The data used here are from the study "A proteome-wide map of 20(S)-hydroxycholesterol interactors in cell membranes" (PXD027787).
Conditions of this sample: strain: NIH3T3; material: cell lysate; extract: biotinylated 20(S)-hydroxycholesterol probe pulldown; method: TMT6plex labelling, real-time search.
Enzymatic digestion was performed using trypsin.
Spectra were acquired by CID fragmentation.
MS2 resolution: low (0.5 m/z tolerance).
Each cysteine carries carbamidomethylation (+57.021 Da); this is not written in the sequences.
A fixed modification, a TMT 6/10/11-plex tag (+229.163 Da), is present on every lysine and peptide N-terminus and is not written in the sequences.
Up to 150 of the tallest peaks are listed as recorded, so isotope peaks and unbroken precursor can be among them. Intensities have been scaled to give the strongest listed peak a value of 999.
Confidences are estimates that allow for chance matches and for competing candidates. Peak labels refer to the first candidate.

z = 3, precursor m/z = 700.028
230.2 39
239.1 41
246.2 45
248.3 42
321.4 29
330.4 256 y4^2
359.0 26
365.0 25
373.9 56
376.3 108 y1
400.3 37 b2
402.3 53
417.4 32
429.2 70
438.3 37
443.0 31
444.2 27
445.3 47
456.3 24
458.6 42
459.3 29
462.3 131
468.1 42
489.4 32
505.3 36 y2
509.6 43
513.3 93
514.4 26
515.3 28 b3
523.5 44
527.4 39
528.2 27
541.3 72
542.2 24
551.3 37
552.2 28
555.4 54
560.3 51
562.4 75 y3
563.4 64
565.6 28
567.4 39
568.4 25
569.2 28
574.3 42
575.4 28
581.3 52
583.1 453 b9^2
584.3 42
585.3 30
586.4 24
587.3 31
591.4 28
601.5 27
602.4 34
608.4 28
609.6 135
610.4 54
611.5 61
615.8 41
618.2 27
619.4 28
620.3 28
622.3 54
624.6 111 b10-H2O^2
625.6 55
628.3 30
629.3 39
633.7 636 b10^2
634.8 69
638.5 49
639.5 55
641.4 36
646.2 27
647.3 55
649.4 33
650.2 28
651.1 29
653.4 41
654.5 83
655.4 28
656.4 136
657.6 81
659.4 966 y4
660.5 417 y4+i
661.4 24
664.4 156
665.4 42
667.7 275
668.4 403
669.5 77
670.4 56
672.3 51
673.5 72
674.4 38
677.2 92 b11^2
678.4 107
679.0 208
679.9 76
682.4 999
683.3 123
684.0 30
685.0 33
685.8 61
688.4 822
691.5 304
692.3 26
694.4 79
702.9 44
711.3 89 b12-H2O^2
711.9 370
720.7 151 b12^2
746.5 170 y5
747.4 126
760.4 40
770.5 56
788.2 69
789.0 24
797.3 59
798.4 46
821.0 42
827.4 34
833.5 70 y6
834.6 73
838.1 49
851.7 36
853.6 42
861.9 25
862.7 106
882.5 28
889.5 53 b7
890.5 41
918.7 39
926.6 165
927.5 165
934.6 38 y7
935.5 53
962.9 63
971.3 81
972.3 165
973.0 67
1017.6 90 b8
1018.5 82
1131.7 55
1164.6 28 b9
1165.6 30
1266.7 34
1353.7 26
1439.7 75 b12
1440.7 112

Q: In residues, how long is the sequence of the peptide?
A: Length: 16 residues.

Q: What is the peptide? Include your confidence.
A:
#1 AVDTSGEQFTSSPGEK | very strong

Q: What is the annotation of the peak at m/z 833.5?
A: For m/z 833.5, the assignment is y6: the last 6 residues (SSPGEK), charge 1+.

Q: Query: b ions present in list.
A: b2, b3, b7, b8, b9, b10, b11 and b12.

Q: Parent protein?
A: Protein O-glucosyltransferase 2 (Poglut2, Q9JHP7), residues 54 to 69.

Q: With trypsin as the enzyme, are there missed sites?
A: No missed cleavages.